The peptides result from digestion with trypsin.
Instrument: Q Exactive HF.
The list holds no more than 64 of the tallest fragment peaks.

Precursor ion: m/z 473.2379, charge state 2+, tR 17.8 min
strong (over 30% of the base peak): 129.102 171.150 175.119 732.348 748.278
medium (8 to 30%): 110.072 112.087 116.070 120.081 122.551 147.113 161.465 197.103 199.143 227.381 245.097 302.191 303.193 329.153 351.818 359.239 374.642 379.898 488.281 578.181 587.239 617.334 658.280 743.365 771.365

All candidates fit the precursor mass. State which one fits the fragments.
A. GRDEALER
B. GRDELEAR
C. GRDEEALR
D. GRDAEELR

C: GRDEEALR.

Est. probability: 0.90
Marked peaks: 175.119 (y1+), 732.348 (y6+), 617.334 (y5+), 197.103 (b2-NH3+), 771.365 (b7+), 743.365 (a7+), 587.239 (b5+), 658.280 (b6+), 488.281 (y4+), 112.087 (Imm-R-NH3), 329.153 (b3+), 359.239 (y3+)